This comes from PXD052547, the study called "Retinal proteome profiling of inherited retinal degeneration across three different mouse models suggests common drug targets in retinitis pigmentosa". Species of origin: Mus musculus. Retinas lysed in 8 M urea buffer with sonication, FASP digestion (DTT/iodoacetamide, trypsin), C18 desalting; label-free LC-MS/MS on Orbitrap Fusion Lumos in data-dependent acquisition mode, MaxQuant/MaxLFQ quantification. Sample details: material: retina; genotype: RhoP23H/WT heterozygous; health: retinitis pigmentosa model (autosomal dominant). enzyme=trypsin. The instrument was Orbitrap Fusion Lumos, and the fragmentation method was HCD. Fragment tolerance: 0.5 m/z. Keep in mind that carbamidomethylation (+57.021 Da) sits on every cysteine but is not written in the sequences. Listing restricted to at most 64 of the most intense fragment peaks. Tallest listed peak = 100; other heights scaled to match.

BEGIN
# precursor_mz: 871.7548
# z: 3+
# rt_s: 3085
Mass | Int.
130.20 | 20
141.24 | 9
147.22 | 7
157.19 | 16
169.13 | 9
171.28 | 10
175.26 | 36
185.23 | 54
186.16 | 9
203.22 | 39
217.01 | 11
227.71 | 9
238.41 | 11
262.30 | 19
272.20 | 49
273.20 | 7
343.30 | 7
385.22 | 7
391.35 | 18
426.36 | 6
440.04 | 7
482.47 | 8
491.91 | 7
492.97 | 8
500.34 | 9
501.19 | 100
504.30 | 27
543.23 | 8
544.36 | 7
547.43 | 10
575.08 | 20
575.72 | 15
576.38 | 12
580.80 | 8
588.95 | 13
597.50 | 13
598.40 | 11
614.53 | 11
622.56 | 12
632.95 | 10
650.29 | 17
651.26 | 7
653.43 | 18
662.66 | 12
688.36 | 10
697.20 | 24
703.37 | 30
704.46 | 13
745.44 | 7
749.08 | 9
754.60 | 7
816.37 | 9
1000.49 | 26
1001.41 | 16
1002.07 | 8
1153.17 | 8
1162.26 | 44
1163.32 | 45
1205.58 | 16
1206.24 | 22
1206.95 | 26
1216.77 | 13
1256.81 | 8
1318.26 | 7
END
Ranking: {"TTSPATDAGHVQETSEPSLQALESR isolated at M+1": "90%"}
Matched intensity: 51%
Cleavages seen: 11 of 24
Protein match: Aminoacyl tRNA synthase complex-interacting multifunctional protein 2 (Aimp2, Q8R010)
Position in protein: 34-58
Organism: Mus musculus
Observed mass: 2612.243 Da (M+1 peak)
Residues whose order the peaks leave open: P4-A8, G9-T14, S15-E16, P17-S18, Q20-A21
Peak annotations: 501.19 [y9^2] | 185.23 [b2-H2O] | 272.20 [b3-H2O] | 1162.26 [y22^2] | 203.22 [b2] | 175.26 [y1] | 703.37 [y6] | 504.30 [y4] | 1000.49 [y9] | 262.30 [y2] | 391.35 [y3] | 1205.58 [y23^2] | 1001.41 [y9 iso1] | 157.19 [y1-H2O] | 704.46 [y6 iso1] | 1216.77 [y11] | 816.37 [y7] | 1153.17 [y22-H2O^2] | 745.44 [b8]